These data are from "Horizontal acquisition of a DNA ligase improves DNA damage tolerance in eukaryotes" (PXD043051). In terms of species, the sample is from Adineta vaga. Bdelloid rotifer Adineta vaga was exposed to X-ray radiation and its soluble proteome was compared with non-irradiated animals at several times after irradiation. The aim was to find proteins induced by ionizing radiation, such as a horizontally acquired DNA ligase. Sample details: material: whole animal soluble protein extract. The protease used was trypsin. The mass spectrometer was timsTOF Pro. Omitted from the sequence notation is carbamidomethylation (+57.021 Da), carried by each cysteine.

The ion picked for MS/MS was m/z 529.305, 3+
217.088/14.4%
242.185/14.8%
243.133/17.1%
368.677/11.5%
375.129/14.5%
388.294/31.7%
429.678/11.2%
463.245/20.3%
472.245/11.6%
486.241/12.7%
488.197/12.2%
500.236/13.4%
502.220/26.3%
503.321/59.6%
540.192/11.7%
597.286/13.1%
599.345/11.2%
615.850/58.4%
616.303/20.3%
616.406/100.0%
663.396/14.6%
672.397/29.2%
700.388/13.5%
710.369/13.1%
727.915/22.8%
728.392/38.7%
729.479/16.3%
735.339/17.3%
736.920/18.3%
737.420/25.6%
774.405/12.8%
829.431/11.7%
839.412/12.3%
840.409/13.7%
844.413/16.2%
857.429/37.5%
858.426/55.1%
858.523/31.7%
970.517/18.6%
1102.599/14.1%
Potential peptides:
1. LELKDEELIDLKK: high
Modified residues: none
Chemical formula: C71H124N16O24
Share of listed intensity explained: 69%
Bond coverage: 10 of 12
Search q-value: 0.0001
Order not fixed by the main ion series: L11-K13
Fragment ions: 388.294 -> y3 | 503.321 -> y4 | 616.406 -> y5 | 729.479 -> y6 | 858.523 -> y7 | 1102.599 -> y9 | 615.850 -> y10^2+ | 672.397 -> y11^2+ | 736.920 -> y12^2+ | 243.133 -> b2 | 599.345 -> b5 | 728.392 -> b6 | 857.429 -> b7 | 970.517 -> b8 | 663.396 -> y11-H2O^2+ | 727.915 -> y12-H2O^2+ | 710.369 -> b6-H2O | 839.412 -> b7-H2O | 840.409 -> b7-NH3 | 700.388 -> a6 | 829.431 -> a7 | 502.220 -> int. KDEE | 737.420 -> y12^2+ iso1